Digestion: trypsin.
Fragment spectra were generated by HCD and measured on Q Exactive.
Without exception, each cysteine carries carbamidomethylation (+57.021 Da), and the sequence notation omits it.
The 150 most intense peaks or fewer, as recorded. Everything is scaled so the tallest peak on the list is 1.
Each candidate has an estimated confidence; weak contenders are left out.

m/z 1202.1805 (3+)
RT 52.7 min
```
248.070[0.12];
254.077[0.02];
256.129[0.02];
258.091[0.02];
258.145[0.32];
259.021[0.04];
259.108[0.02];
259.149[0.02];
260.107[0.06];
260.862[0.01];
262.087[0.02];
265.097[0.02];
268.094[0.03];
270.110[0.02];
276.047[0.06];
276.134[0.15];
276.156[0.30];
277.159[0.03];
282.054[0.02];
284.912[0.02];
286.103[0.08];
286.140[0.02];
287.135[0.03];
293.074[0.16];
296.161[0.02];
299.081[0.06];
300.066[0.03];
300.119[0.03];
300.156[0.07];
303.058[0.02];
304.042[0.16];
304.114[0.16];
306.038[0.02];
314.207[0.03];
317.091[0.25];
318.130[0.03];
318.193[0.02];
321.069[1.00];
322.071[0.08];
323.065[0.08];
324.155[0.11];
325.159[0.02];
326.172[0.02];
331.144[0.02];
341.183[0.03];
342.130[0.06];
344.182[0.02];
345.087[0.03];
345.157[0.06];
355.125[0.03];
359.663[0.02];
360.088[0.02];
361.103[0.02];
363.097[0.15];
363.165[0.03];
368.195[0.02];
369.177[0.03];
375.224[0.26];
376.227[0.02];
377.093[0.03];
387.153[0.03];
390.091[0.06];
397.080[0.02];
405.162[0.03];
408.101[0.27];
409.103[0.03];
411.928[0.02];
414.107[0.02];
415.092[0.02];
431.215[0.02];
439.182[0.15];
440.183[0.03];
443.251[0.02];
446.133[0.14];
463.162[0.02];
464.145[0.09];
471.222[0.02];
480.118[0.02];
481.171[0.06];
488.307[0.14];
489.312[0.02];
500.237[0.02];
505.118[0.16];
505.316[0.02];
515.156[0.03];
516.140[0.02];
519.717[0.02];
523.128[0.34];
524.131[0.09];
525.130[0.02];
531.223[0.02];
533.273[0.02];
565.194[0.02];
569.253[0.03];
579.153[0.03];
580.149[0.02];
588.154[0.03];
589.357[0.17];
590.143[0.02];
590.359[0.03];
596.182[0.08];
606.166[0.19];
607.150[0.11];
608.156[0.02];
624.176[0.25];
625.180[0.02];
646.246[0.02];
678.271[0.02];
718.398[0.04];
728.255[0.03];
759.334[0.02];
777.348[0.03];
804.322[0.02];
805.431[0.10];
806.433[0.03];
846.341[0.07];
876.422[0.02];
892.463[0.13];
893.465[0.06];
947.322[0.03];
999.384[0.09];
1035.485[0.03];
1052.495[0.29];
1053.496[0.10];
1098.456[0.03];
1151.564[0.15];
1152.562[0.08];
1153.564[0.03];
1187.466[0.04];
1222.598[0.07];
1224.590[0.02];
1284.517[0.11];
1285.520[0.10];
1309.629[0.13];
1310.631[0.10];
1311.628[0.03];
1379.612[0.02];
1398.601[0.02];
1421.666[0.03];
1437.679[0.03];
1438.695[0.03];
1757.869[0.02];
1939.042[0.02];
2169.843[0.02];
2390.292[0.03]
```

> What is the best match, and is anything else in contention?
CCSDTPPEDCERDVADLFQSAVCSSETLVEK (99%)

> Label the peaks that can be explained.
m/z 248.070: int. CS
m/z 258.145: y2-H2O
m/z 259.149: y2-H2O 13C
m/z 260.107: int. VC
m/z 276.134: int. FQ
m/z 276.156: y2
m/z 277.159: y2 13C
m/z 286.103: int. SDT-H2O
m/z 286.140: int. DVA
m/z 287.135: int. QSA
m/z 293.074: a2
m/z 296.161: int. TPP
m/z 300.119: int. SET-H2O
m/z 300.156: int. ADL
m/z 303.058: b2-H2O
m/z 304.114: int. SDT
m/z 314.207: int. TLV
m/z 318.130: int. SET
m/z 321.069: b2
m/z 322.071: b2 13C
m/z 324.155: int. PPE
m/z 325.159: int. PPE 13C
m/z 326.172: int. ETL-H2O
m/z 331.144: int. AVC
m/z 342.130: int. PED
m/z 344.182: int. ETL
m/z 345.087: int. CSD-H2O
m/z 345.157: int. FQS-H2O
m/z 363.097: int. CSD
m/z 363.165: int. FQS
m/z 375.224: y3
m/z 376.227: y3 13C
m/z 390.091: b3-H2O
m/z 405.162: int. SSET
m/z 408.101: b3
m/z 409.103: b3 13C
m/z 431.215: int. SETL
m/z 439.182: int. PPED
m/z 440.183: int. PPED 13C
m/z 443.251: int. ETLV
m/z 464.145: int. CSDT
m/z 488.307: y4
m/z 489.312: y4 13C
m/z 505.118: b4-H2O
m/z 523.128: b4
m/z 524.131: b4 13C
m/z 525.130: b4 13C2
m/z 589.357: y5
m/z 590.359: y5 13C
m/z 596.182: a5
m/z 606.166: b5-H2O
m/z 624.176: b5
m/z 625.180: b5 13C
m/z 718.398: y6
m/z 728.255: int. PPEDCE
m/z 805.431: y7
m/z 806.433: y7 13C
m/z 892.463: y8
m/z 893.465: y8 13C
m/z 947.322: b8
m/z 1052.495: y9
m/z 1053.496: y9 13C
m/z 1151.564: y10
m/z 1152.562: y10 13C
m/z 1153.564: y10 13C2
m/z 1222.598: y11
m/z 1309.629: y12
m/z 1310.631: y12 13C
m/z 1311.628: y12 13C2
m/z 1437.679: y13

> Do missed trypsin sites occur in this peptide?
1: after R12.

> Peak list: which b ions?
b2, b3, b4, b5 and b8.

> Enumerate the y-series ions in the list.
y2, y3, y4, y5, y6, y7, y8, y9, y10, y11, y12 and y13.